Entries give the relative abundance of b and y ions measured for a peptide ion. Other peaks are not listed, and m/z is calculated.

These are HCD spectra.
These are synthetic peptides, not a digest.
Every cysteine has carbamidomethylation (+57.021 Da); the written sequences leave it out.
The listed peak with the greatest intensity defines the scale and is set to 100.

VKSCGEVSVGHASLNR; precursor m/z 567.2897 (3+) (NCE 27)
175.119 5 y1
228.171 13 b2
315.203 4 b3
349.191 7 y6(2+)
377.701 4 y7(2+)
402.246 3 y3
470.752 4 y9(2+)
489.278 8 y4
560.315 15 y5
570.777 8 b11(2+)
584.807 3 y11(2+)
606.296 2 b12(2+)
613.318 9 y12(2+)
693.333 11 y13(2+)
697.374 5 y6
736.849 100 y14(2+)
754.395 13 y7
800.897 3 y15(2+)
853.464 4 y8
940.496 5 y9
946.466 3 b9
1039.564 4 y10

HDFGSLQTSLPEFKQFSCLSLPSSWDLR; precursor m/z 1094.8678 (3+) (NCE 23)
175.119 8 y1
253.093 43 b2
288.203 49 y2
400.162 12 b3
403.230 4 y3
457.183 5 b4
544.215 7 b5
657.299 11 b6
763.373 3 y6
785.358 17 b7
858.423 8 b15(2+)
860.426 100 y7
886.405 14 b8
912.459 6 y15(2+)
931.957 12 b16(2+)
973.437 4 b9
973.510 12 y8
975.473 4 b17(2+)
985.993 12 y16(2+)
1050.515 3 y17(2+)
1055.489 4 b18(2+)
1060.542 36 y9
1086.521 67 b10
1099.041 51 y18(2+)
1112.031 8 b19(2+)
1155.547 12 b20(2+)
1173.626 11 y10
1199.099 12 y20(2+)
1212.089 31 b21(2+)
1249.623 13 y21(2+)
1312.617 12 b12
1313.652 18 y22(2+)
1333.657 9 y11
1370.194 4 y23(2+)
1413.710 4 y24(2+)
1420.689 14 y12
1442.221 7 y25(2+)
1459.685 11 b13
1498.200 16 b26(2+)
1515.755 28 y26(2+)
1567.757 12 y13
1573.269 5 y27(2+)
1587.780 5 b14
1695.816 7 y14

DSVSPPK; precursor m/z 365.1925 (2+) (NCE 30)
147.113 14 y1
203.066 22 b2
244.166 37 y2
302.135 1 b3
341.218 100 y3
389.167 1 b4
428.250 84 y4
527.319 19 y5
614.351 4 y6

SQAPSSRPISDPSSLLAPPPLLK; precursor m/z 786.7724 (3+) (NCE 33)
147.113 7 y1
216.098 41 b2
260.197 2 y2
287.135 20 b3
332.723 9 y6(2+)
470.334 10 y4
567.386 29 y5
664.439 100 y6
699.336 6 b14(2+)
714.353 3 b7
735.476 35 y7
755.878 7 b15(2+)
848.560 8 y8
924.490 6 b9
1036.591 11 y20(2+)
1072.110 5 y21(2+)
1126.549 16 b11
1232.761 4 y12
1310.634 4 b13

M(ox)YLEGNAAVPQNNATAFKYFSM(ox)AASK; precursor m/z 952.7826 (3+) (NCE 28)
147.113 3 y1
234.145 6 y2
305.182 6 y3
311.106 47 b2
376.219 8 y4
424.190 48 b3
553.233 8 b4
610.286 5 y6
757.355 7 y7
795.334 10 b7
920.418 15 y8
946.454 100 y17(2+)
965.440 6 b9
995.988 13 y18(2+)
1031.507 14 y19(2+)
1048.513 5 y9
1067.025 8 y20(2+)
1152.557 9 y22(2+)
1195.582 5 y10
1266.619 7 y11
1367.666 5 y12
1438.703 5 y13
1666.789 6 y15
1891.901 10 y17

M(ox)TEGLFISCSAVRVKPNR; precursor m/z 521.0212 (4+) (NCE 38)
175.119 35 y1
249.090 6 b2
378.133 3 b3
386.215 7 y3
435.154 5 b4
470.296 7 y8(2+)
513.812 23 y9(2+)
514.310 18 y4
548.238 4 b5
593.827 26 y10(2+)
637.343 100 y11(2+)
645.347 3 y17(3+)
693.885 24 y12(2+)
767.420 8 y13(2+)
808.391 2 b7

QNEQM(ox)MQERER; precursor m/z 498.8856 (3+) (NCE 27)
175.119 25 y1
359.186 14 y5(2+)
372.151 9 b3
424.706 31 y6(2+)
498.223 100 y7(2+)
562.253 54 y8(2+)
626.774 58 y9(2+)
683.796 15 y10(2+)

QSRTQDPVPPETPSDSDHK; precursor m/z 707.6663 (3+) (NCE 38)
147.113 7 y1
284.172 29 y2
358.670 7 b6(2+)
372.199 1 b3
393.175 2 y7(2+)
399.199 2 y3
407.196 9 b7(2+)
456.730 1 b8(2+)
473.247 2 b4
486.231 8 y4
556.746 11 y10(2+)
601.305 12 b5
605.273 38 y11(2+)
688.290 2 y6
716.332 100 b6
785.342 27 y7
813.385 11 b7
886.390 13 y8
912.453 53 b8
1015.433 7 y9
1112.485 17 y10
1209.538 12 y11

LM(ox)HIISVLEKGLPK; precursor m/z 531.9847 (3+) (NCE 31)
147.113 33 y1
244.166 58 y2
261.127 23 b2
271.687 5 y5(2+)
312.681 2 b5(2+)
336.208 3 y6(2+)
356.197 4 b6(2+)
357.250 5 y3
392.750 19 y7(2+)
398.186 20 b3
405.731 3 b7(2+)
414.271 25 y4
442.284 6 y8(2+)
485.800 12 y9(2+)
598.884 20 y11(2+)
619.352 12 b11(2+)
624.354 48 b5
667.414 100 y12(2+)
671.409 41 y6
675.894 13 b12(2+)
711.386 19 b6
724.421 2 b13(2+)
740.931 14 y13(2+)
784.493 32 y7
810.454 15 b7
883.561 7 y8
923.538 4 b8
970.593 19 y9
1052.581 4 b9
1083.677 22 y10
1196.761 3 y11

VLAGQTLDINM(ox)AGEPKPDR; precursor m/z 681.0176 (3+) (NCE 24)
175.119 9 y1
213.160 49 b2
284.197 10 b3
306.677 3 y5(2+)
341.218 4 b4
387.199 8 y3
435.227 3 y8(2+)
469.277 5 b5
565.767 8 y10(2+)
612.346 9 y5
622.309 12 y11(2+)
679.822 28 y12(2+)
736.364 27 y13(2+)
741.389 4 y6
786.888 43 y14(2+)
798.410 4 y7
850.917 15 y15(2+)
879.428 43 y16(2+)
914.947 100 y17(2+)
971.489 4 y18(2+)

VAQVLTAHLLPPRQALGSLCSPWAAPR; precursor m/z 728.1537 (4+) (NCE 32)
171.113 36 b2
175.119 36 y1
272.172 17 y2
299.171 39 b3
343.209 23 y3
349.193 86 y6(2+)
392.709 9 y7(2+)
398.240 12 b4
414.246 58 y4
467.279 4 b9(2+)
600.325 46 y5
693.353 9 y13(2+)
697.378 100 y6
697.382 100 y19(3+)
784.410 47 y7
820.468 14 b8
835.433 11 y15(2+)
838.125 9 y23(3+)
871.148 11 y24(3+)
883.525 6 b17(2+)
927.041 23 b18(2+)
932.486 29 y17(2+)
944.441 18 y8
983.583 11 b19(2+)
989.028 15 y18(2+)
1045.570 9 y19(2+)
1046.636 23 b10
1063.599 9 b20(2+)
1107.115 9 b21(2+)

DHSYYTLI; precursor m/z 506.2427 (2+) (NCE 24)
132.102 100 y1
245.186 42 y2
253.093 8 b2
340.125 8 b3
346.234 2 y3
384.153 13 b6(2+)
440.695 2 b7(2+)
503.188 15 b4
666.252 31 b5
767.299 94 b6
880.384 56 b7